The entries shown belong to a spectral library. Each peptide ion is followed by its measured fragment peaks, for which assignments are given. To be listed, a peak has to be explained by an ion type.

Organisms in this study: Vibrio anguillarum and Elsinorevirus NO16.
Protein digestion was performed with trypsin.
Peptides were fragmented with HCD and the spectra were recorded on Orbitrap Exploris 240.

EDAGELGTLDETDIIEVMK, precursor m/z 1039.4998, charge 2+
147.113	58	y1
227.066	36	b2-H2O
244.092	57	internal DAG
245.076	33	b2
258.109	100	internal AGE
278.154	69	y2
298.103	56	b3-H2O
316.114	34	b3
342.201	34	internal DII
355.125	52	b4-H2O
373.135	49	b4
377.221	33	y3
506.264	72	y4
619.345	48	y5
1192.567	65	y10
1463.738	53	y13
Est. probability: 99%